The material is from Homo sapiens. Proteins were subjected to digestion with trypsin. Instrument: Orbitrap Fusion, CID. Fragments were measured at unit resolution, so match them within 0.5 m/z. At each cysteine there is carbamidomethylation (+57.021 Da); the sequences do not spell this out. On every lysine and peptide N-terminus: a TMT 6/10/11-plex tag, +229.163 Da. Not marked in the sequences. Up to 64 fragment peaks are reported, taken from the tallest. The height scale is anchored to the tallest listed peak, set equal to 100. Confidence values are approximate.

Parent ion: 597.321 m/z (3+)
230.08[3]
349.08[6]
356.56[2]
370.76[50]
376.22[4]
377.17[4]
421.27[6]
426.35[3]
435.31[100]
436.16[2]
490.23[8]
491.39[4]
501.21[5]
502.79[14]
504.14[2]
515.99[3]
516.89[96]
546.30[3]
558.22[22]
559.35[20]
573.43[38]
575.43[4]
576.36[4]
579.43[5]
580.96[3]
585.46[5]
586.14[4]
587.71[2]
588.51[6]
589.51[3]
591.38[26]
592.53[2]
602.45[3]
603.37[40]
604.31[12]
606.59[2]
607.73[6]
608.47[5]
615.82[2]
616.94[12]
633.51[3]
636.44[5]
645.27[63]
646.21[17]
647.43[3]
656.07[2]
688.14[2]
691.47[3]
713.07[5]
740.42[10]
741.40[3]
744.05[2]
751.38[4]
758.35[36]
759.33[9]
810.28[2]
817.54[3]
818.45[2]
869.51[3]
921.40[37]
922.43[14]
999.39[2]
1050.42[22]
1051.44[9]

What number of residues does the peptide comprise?
Length: 12 residues.

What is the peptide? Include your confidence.
- LFIHEYISGYYR [0.99]

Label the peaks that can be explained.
{"435.31": "b5 2+", "516.89": "b6 2+", "645.27": "y5", "370.76": "b4 2+ or y6-H2O 2+", "603.37": "b3", "573.43": "b7 2+", "921.40": "y7", "758.35": "y6", "591.38": "precursor-H2O 3+", "558.22": "y4", "1050.42": "y8", "646.21": "y5 isotope", "922.43": "y7 isotope", "616.94": "b8 2+", "604.31": "b3 isotope", "740.42": "b4", "1051.44": "y8 isotope", "759.33": "y6 isotope", "490.23": "b2", "501.21": "y3", "575.43": "a3", "741.40": "b4 isotope", "869.51": "b5"}

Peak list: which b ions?
b2, b3, b4, b5, b6, b7 and b8.

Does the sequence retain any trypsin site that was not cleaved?
It has none.

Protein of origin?
Broad substrate specificity ATP-binding cassette transporter ABCG2 (ABCG2, Q9UNQ0), residues 454 to 465.